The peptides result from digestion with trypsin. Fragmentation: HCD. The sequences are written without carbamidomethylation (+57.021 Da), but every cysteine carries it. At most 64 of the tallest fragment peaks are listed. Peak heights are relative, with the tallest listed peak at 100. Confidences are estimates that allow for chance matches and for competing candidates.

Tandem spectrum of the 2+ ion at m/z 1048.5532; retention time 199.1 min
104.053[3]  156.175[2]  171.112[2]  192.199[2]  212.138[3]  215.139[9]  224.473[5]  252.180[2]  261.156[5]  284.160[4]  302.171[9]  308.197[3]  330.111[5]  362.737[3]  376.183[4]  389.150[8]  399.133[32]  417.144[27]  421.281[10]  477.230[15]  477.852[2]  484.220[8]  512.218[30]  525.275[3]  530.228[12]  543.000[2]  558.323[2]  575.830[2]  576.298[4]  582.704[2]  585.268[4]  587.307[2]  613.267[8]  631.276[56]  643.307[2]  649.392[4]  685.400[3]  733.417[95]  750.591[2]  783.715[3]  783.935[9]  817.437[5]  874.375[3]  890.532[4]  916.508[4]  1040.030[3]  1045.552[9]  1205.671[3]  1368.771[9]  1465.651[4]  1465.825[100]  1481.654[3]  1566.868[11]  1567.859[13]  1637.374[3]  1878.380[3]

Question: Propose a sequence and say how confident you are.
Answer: [-17.0265]-QSMSLTPPLIEVLQVTDNK, confident, 99%

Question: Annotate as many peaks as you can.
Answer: 104.05 Imm-M, 215.14 LT internal, 261.16 y2, 284.16 SLT-H2O internal, 302.17 SLT internal, 308.20 PPL internal, 330.11 b3, 376.18 y3, 389.15 a4, 399.13 b4-H2O, 417.14 b4, 421.28 PPLI internal, 477.23 y4, 512.22 b5-H2O, 530.23 b5, 576.30 y5, 613.27 b6-H2O, 631.28 b6, 649.39 PPLIEV internal, 733.42 y13(2+), 783.94 y14(2+), 817.44 y7, 916.51 y8, 1040.03 parent-NH3(2+), 1045.55 y9, 1368.77 y12, 1465.83 y13, 1566.87 y14, 1567.86 y14 iso1